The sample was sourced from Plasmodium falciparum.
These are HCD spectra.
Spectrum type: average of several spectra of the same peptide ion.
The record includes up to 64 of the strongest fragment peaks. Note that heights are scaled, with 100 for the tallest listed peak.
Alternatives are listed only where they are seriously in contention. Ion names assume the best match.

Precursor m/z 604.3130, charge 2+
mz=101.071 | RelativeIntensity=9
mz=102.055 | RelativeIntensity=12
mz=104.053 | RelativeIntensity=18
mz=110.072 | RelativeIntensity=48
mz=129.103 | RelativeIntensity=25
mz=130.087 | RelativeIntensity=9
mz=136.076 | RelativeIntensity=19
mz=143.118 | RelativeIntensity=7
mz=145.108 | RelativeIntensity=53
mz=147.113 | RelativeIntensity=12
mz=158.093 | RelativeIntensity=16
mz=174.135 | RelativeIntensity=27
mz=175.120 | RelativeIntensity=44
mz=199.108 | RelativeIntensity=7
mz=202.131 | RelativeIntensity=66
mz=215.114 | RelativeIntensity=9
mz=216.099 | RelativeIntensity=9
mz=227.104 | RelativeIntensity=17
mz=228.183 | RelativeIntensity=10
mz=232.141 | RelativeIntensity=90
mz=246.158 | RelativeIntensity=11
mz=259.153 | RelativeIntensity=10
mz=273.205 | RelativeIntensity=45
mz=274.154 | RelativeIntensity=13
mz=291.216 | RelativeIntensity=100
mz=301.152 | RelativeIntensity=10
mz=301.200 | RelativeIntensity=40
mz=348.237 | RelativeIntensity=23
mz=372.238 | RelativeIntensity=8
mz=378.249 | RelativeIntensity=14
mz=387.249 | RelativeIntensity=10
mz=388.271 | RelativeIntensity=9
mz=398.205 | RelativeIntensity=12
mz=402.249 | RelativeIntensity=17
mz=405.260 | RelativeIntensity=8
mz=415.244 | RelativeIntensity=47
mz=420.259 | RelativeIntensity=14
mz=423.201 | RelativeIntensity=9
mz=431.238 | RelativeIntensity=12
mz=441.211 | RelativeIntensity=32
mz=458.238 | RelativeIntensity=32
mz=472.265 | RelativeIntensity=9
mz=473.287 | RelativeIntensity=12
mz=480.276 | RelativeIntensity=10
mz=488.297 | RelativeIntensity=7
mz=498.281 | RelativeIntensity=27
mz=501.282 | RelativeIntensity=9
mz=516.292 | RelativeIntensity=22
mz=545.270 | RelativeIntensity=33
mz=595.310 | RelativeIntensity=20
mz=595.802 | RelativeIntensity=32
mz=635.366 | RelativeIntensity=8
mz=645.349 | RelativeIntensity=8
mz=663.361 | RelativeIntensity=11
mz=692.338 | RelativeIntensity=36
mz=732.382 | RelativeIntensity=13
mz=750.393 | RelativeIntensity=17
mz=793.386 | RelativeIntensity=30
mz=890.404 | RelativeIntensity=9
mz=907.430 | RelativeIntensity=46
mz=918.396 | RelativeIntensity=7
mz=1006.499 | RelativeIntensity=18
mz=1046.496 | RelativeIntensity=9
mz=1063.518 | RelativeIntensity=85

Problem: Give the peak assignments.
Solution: 175.120 y1 +R | 232.141 y2 +G | 458.238 y4 +PE | 545.270 y5 +S | 692.338 y6 +F | 793.386 y7 +T | 907.430 y8 +N | 1006.499 y9 +V | 202.131 b1 +(+144.10)-G | 301.200 b2 +V | 415.244 b3 +N | 516.292 b4 +T | 663.361 b5 +F | 750.393 b6 +S | 158.093 y1-NH3 | 215.114 y2-NH3 | 441.211 y4-NH3 | 890.404 y8-NH3 | 498.281 b4-H2O | 645.349 b5-H2O | 732.382 b6-H2O | 174.135 a1 | 273.205 a2 | 387.249 a3 | 488.297 a4 | 635.366 a5 | 595.310 prec-H2O++ | 595.802 prec-NH3++ | 199.108 internal-PE-CO | 216.099 internal-NT | 227.104 internal-PE | 102.055 Imm-E | 145.108 cleaved tag

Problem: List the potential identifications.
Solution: (+144.10)-GVNTFSPEGR
Chance of being right: 99%

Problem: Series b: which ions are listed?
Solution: b1, b2, b3, b4, b5 and b6.